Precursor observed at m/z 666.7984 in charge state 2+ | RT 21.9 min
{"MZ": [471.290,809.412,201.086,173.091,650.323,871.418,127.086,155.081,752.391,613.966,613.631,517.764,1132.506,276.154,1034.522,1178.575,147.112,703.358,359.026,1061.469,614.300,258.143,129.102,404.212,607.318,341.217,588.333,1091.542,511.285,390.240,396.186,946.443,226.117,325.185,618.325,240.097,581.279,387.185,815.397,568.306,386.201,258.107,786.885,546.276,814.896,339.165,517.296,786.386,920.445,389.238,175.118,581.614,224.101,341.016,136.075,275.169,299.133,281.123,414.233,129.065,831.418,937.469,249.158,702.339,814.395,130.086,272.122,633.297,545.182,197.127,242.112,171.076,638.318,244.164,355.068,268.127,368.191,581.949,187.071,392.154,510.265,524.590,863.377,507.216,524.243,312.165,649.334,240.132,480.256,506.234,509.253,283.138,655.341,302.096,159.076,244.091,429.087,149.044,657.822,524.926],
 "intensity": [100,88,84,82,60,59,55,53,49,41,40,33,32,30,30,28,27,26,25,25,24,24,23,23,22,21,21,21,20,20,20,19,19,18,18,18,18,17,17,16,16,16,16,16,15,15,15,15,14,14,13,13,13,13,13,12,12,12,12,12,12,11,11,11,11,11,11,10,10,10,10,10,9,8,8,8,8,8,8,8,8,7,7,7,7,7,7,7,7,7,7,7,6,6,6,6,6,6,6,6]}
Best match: AEAN(deam)DQDAIQEK [very strong, 99%]
Modified residues: deamidation on N4; Monoisotopic mass: 1331.5841 Da; Precursor mass error: -1.4 ppm; Intensity explained: 26%; Bond coverage: 10 of 11; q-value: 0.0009; Measured neutral mass: 1331.582 Da
Peak annotations:
mz,ion
129.10,y1-H2O
130.09,y1-NH3
147.11,y1
173.09,a2
201.09,b2
258.14,y2-H2O
272.12,b3
276.15,y2
302.10,internal AN(deam)D
386.20,y3-H2O
387.19,y3-NH3
404.21,y3
517.30,y4
588.33,y5
703.36,y6
814.40,y7-NH3
831.42,y7
946.44,y8
1061.47,y9
1132.51,y10

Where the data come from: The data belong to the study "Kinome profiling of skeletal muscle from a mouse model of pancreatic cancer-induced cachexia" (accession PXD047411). The sample comes from Mus musculus. Protein cleavage by trypsin. Acquisition details: instrument Q Exactive HF, fragmentation HCD.